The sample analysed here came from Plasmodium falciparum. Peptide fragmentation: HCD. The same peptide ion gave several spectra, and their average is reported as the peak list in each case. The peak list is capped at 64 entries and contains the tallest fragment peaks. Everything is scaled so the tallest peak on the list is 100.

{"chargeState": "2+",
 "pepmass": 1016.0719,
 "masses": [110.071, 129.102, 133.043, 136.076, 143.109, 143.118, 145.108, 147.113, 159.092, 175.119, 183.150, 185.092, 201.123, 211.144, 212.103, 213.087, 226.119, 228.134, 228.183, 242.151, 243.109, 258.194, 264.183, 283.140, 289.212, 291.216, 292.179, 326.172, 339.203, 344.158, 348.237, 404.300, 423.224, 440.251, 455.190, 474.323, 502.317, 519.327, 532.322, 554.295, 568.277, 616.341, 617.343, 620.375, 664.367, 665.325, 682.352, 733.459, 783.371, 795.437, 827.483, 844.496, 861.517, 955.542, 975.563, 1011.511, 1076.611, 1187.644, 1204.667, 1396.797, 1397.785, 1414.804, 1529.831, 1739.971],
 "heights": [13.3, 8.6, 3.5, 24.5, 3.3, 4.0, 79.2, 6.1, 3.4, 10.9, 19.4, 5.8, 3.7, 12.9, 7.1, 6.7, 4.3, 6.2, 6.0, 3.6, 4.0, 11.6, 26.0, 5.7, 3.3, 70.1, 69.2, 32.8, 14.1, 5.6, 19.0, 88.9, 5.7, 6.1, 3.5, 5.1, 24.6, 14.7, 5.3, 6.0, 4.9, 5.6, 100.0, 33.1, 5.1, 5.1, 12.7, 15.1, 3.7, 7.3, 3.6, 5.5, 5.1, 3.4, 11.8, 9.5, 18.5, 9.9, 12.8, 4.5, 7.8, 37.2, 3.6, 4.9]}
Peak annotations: 291.216 -> y1 +K(+144.10) | 404.300 -> y2 +L | 519.327 -> y3 +D | 620.375 -> y4 +T | 733.459 -> y5 +I | 861.517 -> y6 +Q | 975.563 -> y7 +N | 1076.611 -> y8 +T | 1204.667 -> y9 +Q | 1414.804 -> y11 +PI | 1529.831 -> y12 +D | 1739.971 -> y14 +PL | 292.179 -> b1 +(+144.10)-F | 502.317 -> b3 +PL | 617.343 -> b4 +D | 827.483 -> b6 +PI | 955.542 -> b7 +Q | 844.496 -> y6-17 | 1187.644 -> y9-17 | 1396.797 -> y11-18 | 1397.785 -> y11-17 | 264.183 -> a1 | 474.323 -> a3 | 183.150 -> int(PL-28) | 185.092 -> int(DP-28) | 211.144 -> int(PL) | 213.087 -> int(DP) | 242.151 -> int(IQ) | 243.109 -> int(NQ) | 326.172 -> int(PLD) | 339.203 -> int(PIQ) | 344.158 -> int(QTN) | 423.224 -> int(PLDP) | 440.251 -> int(PIQT) | 554.295 -> int(PIQTN) | 664.367 -> int(PLDPIQ) | 682.352 -> int(PIQTNQ) | 145.108 -> whole tag
Best match: (+144.10)-FPLDPIQTNQITDLK(+144.10), confident
PTMs: an iTRAQ 4-plex tag on the N-terminus and an iTRAQ 4-plex tag on K15 | Elemental formula: C87[13C]6H151N21[15N]2O27 | Theoretical neutral mass: 2030.1292 Da | Cleavages seen: 12 of 14